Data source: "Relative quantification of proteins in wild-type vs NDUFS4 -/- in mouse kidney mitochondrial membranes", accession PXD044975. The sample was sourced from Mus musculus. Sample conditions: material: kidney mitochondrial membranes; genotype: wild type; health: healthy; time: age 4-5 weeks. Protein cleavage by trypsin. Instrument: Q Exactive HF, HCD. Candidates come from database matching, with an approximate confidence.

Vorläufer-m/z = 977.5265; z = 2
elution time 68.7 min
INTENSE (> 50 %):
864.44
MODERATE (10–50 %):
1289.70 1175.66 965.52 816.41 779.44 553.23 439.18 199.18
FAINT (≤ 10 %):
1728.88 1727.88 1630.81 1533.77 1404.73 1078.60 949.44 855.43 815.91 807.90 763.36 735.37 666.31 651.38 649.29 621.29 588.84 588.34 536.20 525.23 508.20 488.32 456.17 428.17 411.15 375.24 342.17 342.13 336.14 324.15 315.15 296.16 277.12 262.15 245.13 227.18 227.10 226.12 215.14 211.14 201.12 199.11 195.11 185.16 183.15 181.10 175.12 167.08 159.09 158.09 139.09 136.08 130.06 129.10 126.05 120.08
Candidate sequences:
1) LLPPEDNPLWQYLLSR (prob. 99%)
Share of listed intensity explained: 86%
Organism: Mus musculus
Peak labels: 864.44 y14^2; 1175.66 y9; 439.18 internal-PPED; 199.18 a2; 1289.70 y10; 965.52 y7; 779.44 y6; 553.23 internal-PPEDN; 816.41 y13^2 isotope; 815.91 y13^2; 342.13 internal-PED; 651.38 y5; 1630.81 y13; 175.12 y1; 324.15 internal-PPE; 227.18 b2; 375.24 y3; 262.15 y2; 227.10 internal-PE; 456.17 internal-PEDN; 488.32 y4; 1404.73 y11; 199.11 internal-PE-CO; 183.15 internal-LP-CO; 195.11 internal-PP; 136.08 immonium Y; 159.09 immonium W; 1078.60 y8; 855.43 y14-H2O^2; 666.31 internal-PEDNPL; 1533.77 y12; 201.12 internal-LS; 1728.88 y14 isotope; 211.14 internal-LP; 1727.88 y14; 158.09 y1-NH3; 588.84 y9^2 isotope; 588.34 y9^2; 245.13 y2-NH3